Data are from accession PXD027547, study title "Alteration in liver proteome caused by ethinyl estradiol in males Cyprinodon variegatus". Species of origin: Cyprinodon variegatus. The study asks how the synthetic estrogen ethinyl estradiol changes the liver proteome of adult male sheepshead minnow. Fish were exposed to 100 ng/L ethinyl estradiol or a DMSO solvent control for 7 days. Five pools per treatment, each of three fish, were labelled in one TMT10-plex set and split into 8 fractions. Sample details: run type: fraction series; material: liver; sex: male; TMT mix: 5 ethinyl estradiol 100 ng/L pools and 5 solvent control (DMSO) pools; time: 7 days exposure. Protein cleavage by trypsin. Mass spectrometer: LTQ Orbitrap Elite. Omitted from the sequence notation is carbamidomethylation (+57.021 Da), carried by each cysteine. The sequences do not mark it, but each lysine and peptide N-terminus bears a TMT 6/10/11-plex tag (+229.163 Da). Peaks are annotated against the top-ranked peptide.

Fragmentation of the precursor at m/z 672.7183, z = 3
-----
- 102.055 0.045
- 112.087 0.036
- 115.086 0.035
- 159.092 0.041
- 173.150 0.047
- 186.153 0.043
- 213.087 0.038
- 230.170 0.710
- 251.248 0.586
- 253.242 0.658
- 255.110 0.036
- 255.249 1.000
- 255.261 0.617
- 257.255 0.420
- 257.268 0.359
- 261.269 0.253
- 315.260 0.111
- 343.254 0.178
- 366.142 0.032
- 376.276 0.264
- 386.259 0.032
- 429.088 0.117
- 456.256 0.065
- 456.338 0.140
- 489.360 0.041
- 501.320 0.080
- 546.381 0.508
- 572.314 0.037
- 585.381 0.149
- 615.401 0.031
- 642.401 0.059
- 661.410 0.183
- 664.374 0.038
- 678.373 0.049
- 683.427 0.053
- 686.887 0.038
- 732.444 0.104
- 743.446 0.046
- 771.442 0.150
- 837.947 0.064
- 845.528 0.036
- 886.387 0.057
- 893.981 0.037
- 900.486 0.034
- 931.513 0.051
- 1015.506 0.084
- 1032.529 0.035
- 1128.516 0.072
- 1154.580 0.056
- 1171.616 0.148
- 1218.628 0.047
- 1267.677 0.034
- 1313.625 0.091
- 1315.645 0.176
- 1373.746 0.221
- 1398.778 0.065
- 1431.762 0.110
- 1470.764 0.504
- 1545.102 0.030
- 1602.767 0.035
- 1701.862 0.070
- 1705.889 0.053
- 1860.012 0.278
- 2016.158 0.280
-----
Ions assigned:
230.170  cleaved tag
546.381  y3
1470.764  b11
376.276  y1
661.410  y4
343.254  b1
771.442  b5
585.381  b3
1171.616  b8
456.338  b2
315.260  a1
1431.762  y11
732.444  y5
1015.506  b7
501.320  y7++
456.256  internal-DRLA
642.401  b4
1154.580  b8-NH3
678.373  b10++
743.446  a5
102.055  imm(E)
489.360  y2
112.087  imm(R-NH3)
845.528  y6
1267.677  b9-NH3
900.486  b6
Leading candidate: LLEGEEDRLAN[Deamidated]GIK [confident]
Modified residues: deamidation on N11
Molecular formula: C82[13C]8H152N20[15N]2O29
Theoretical neutral mass: 2015.1305 Da
Error: +1.3 ppm
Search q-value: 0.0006
Protein match: Keratin 8 (A0A3Q2DAH1)
Residues: 419-432
Organism: Cyprinodon variegatus
Measured neutral mass: 2015.133 Da